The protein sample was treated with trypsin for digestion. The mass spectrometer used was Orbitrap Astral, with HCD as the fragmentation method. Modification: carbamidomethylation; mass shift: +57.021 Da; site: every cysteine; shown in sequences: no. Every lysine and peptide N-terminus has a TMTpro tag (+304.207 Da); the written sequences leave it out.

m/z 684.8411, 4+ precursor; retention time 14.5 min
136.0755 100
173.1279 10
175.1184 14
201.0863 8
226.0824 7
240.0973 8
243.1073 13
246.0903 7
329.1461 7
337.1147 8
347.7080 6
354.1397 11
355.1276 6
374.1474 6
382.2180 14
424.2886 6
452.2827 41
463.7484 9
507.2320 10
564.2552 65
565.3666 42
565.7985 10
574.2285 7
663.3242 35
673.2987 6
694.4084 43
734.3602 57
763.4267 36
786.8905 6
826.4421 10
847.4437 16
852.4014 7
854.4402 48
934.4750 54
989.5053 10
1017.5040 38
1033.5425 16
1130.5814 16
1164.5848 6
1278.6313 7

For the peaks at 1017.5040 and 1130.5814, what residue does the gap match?
Here the gap is 113.0774, a match for leucine or isoleucine (L/I) with its residue mass of 113.0841.

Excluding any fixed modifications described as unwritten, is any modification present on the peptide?
None.

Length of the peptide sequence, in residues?
It has 21 residues.

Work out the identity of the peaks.
- 136.0755: Imm-Y
- 175.1184: y1
- 201.0863: internal AE
- 243.1073: internal QN
- 246.0903: internal NM
- 329.1461: internal AEQ
- 374.1474: internal QNM
- 424.2886: a1
- 452.2827: b1
- 507.2320: y4
- 564.2552: y5
- 565.3666: b2
- 663.3242: y6
- 694.4084: b3
- 734.3602: y7
- 826.4421: a4
- 847.4437: y8
- 854.4402: b4
- 934.4750: y9
- 989.5053: a5
- 1017.5040: b5
- 1033.5425: y10
- 1130.5814: b6
- 1164.5848: y11
- 1278.6313: y12

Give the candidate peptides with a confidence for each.
1) FIECYIAEQNMVSIAVGCATR (prob. 99%)

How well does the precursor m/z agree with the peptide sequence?
We calculate m/z 684.8424, so the error is -1.9 ppm.

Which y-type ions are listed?
y1, y4, y5, y6, y7, y8, y9, y10, y11 and y12.

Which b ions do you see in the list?
b1, b2, b3, b4, b5 and b6.

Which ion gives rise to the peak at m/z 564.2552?
Peak at m/z 564.2552, assigned y5: the last 5 residues (GCATR), charge 1+.